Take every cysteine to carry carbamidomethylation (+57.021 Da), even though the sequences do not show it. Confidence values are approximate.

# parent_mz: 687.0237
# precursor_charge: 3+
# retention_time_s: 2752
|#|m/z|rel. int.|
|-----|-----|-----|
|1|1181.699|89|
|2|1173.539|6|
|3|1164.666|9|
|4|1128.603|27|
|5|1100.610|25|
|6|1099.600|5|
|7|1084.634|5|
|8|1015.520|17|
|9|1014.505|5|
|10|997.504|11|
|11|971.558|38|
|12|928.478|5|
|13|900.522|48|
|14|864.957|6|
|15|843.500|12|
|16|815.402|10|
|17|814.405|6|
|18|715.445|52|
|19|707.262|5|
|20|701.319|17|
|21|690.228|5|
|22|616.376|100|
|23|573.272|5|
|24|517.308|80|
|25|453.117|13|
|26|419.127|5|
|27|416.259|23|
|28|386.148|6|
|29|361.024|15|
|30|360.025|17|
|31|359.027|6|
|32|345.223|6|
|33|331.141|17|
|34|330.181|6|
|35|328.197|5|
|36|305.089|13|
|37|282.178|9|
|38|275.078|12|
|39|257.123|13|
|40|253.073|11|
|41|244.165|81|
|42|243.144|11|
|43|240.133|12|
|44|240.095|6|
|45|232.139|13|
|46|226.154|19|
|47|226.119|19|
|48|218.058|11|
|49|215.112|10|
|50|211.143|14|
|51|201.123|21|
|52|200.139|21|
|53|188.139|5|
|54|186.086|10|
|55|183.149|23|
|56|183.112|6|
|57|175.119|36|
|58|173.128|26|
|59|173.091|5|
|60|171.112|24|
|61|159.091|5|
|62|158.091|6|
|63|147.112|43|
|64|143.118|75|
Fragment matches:
175.119  y1 +R
232.139  y2 +G
345.223  y3 +L
416.259  y4 +A
517.308  y5 +T
616.376  y6 +V
715.445  y7 +V
843.500  y8 +Q
900.522  y9 +G
971.558  y10 +A
1084.634  y11 +I
1181.699  y12 +P
171.112  b2 +GL
331.141  b3 +C
158.091  y1-NH3
215.112  y2-NH3
328.197  y3-NH3
1164.666  y12-NH3
143.118  a2
173.091  internal TA
173.128  internal VT-CO
183.112  internal VT-H2O
183.149  internal PI-CO
186.086  internal GQ
201.123  internal VT
211.143  internal PI
218.058  internal CG
226.154  internal KP
243.144  internal NK
257.123  internal AGQ
275.078  internal CN
282.178  internal PIA
305.089  internal CGS
Proposed peptides: {"GLCGSCNKPIAGQVVTALGR at M+1": "85%", "other": "15%"}
Molecular formula: C85H148N28O27S2
Calculated monoisotopic mass: 2057.0510 Da
Intensity explained: 66%
Bond coverage: 14 of 19
Species: Homo sapiens
Precursor neutral mass: 2058.049 Da (M+1 peak)

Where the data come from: Sample origin: Homo sapiens. Sample conditions: clinical group: rheumatoid arthritis; material: CD8+ T cells; method: LC-MS/MS Q Exactive. Protease used: trypsin. Frag. method: HCD.